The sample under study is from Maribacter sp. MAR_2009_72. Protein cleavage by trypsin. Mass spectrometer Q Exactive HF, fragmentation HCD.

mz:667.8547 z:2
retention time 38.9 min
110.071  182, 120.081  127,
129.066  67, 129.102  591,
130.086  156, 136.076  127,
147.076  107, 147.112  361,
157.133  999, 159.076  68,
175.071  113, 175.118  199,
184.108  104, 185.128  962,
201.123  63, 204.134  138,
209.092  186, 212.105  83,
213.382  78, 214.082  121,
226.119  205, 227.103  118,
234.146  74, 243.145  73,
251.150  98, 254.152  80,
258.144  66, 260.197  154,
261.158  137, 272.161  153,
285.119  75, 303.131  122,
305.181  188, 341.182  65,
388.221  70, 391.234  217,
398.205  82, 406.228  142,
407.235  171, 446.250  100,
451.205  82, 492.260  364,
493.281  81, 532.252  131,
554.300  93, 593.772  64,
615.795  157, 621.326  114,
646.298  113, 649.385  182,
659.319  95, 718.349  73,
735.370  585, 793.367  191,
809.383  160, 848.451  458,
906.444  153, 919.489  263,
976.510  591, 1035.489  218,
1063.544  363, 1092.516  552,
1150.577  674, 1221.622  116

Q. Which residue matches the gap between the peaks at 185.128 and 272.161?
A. Measured gap 87.033 versus residue mass 87.032: a match to serine (S).

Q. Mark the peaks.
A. 129.066 [int. GA], 129.102 [y1-H2O], 130.086 [y1-NH3], 147.076 [int. SS-CO], 147.112 [y1], 157.133 [a2], 159.076 [int. AS], 175.071 [int. SS], 185.128 [b2], 254.152 [b3-H2O], 260.197 [y2], 272.161 [b3], 303.131 [int. ASSG], 341.182 [b4-H2O], 391.234 [y3], 398.205 [b5-H2O], 621.326 [y5], 718.349 [y6-NH3], 735.370 [y6], 848.451 [y7], 919.489 [y8], 976.510 [y9], 1063.544 [y10], 1150.577 [y11], 1221.622 [y12]

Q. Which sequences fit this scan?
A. LASSGAINETMLK (99%)

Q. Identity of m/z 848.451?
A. m/z 848.451 = y7; the last 7 residues (INETMLK), charge 1+.

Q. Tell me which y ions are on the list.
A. y1, y2, y3, y5, y6, y7, y8, y9, y10, y11 and y12.